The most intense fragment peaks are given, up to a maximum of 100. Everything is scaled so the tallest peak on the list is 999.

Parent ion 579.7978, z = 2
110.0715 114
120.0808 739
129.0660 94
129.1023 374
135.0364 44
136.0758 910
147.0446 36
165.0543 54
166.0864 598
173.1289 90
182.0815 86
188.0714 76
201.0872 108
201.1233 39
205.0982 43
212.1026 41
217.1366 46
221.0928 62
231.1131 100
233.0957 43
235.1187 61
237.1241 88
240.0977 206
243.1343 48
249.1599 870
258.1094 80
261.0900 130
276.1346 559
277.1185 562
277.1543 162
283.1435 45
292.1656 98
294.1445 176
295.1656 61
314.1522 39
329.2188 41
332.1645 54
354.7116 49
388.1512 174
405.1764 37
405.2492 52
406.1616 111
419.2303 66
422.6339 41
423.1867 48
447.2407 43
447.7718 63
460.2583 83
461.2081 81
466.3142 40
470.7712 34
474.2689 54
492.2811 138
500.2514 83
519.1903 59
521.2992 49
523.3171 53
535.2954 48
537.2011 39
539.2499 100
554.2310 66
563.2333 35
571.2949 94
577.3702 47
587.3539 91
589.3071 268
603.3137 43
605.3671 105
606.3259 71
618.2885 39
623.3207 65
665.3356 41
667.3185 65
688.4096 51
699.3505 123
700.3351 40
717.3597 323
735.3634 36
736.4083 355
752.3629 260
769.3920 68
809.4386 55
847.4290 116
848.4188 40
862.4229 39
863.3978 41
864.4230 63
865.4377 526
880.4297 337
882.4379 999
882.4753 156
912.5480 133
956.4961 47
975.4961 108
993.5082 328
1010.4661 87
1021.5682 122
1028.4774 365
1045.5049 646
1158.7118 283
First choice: IYKSIMEQF
Est. probability: 0.99
Mods: none
Calculated monoisotopic mass: 1157.5791 Da
Precursor mass error: +1.7 ppm
Share of listed intensity explained: 61%
Backbone bonds with an ion: 8 of 8
Organism: Homo sapiens
Order not fixed by the main ion series: none
Peak identities: {"y7": 882.4379, "Imm-Y": 136.0758, "a2": 249.1599, "Imm-F": 120.0808, "y8": 1045.5049, "y1": 166.0864, "y2-NH3": 277.1185, "y2-H2O": 276.1346, "y8-NH3": 1028.4774, "b6": 736.4083, "b8": 993.5082, "int EQ-H2O": 240.0977, "y2": 294.1445, "b2": 277.1543, "b4": 492.2811, "int ME": 261.0900, "y3-NH3": 406.1616, "b8-H2O": 975.4961, "b5": 605.3671, "int YK": 292.1656, "b5-H2O": 587.3539, "int SI-CO": 173.1289, "int KSIM": 460.2583, "int SIME": 461.2081, "int EQ": 258.1094, "y4": 554.2310, "y5": 667.3185, "y7-H2O": 864.4230, "b4-H2O": 474.2689, "int SIM": 332.1645, "b3": 405.2492, "y3": 423.1867, "a5": 577.3702, "int ME-CO": 233.0957, "int KSI": 329.2188, "b7-NH3": 848.4188, "y4-NH3": 537.2011, "int SIM-H2O": 314.1522, "int SI": 201.1233, "y3-H2O": 405.1764}

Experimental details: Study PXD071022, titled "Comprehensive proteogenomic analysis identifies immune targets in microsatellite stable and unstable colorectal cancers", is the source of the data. Species of origin: Homo sapiens. Sample details: material: primary tumor tissue (colon); clinical group: colorectal adenocarcinoma; extract: HLA class I peptides (W6/32 immunoprecipitation). Note that the peptides were measured with no protease digestion. Instrument of acquisition: Orbitrap Ascend.